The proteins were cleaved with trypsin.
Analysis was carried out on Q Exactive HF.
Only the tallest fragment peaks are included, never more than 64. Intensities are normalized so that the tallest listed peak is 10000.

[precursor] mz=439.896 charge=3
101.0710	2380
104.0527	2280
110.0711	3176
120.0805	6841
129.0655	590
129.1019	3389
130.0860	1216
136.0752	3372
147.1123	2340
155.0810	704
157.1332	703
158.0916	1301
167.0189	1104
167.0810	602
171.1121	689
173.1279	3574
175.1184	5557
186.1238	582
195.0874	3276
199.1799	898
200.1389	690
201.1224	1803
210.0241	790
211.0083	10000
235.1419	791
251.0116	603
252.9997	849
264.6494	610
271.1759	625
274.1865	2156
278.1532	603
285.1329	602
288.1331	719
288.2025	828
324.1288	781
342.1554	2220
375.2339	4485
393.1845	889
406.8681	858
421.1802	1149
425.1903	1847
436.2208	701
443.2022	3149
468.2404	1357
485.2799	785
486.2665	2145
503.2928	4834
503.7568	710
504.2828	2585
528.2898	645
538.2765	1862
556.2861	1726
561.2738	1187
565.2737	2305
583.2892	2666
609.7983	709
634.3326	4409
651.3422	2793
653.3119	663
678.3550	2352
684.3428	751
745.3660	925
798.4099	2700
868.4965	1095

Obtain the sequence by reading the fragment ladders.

For precursor m/z 439.896 and charge 3+: neutral mass 1316.666 Da.

Take water plus a proton (19.018) as the start and read the y series from the C-terminus:
y1 175.1184: +156.1006 = R
y2 288.2025: +113.0841 = L/I
y3 375.2339: +87.0314 = S
y4 503.2928: +128.0589 = Q
y5 634.3326: +131.0398 = M
The gap from the last y ion to the whole peptide (MH+) is 683.34, which corresponds to a stretch of undetermined residues

Here is the b series, read from the N-terminus and starting from a proton (1.007):
b2 195.0874: +194.0801 = a gap, perhaps G + H
b3 342.1554: +147.0680 = F
b4 443.2022: +101.0468 = T
b5 556.2861: +113.0839 = L/I
b6 684.3428: +128.0567 = Q

Result: [194.0801]FTLQMQSLR, incomplete where a mass is shown. L is written for L/I.

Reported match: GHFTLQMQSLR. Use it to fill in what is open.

- GH: calculated 194.080, observed 194.0801
Calculated mass 1316.666 Da; observed 1316.666 Da.

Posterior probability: 99%
Annotation:
  101.0710 imm Q
  104.0527 imm M
  110.0711 imm H
  120.0805 imm F
  158.0916 y1-17
  173.1279 int(SL-28)
  175.1184 y1
  195.0874 b2
  201.1224 int(SL)
  271.1759 y2-17
  285.1329 int(HF)
  288.2025 y2
  342.1554 b3
  375.2339 y3
  425.1903 b4-18
  443.2022 b4
  485.2799 y4-18
  486.2665 y4-17
  503.2928 y4
  528.2898 a5
  538.2765 b5-18
  556.2861 b5
  634.3326 y5
  684.3428 b6
  745.3660 y6-17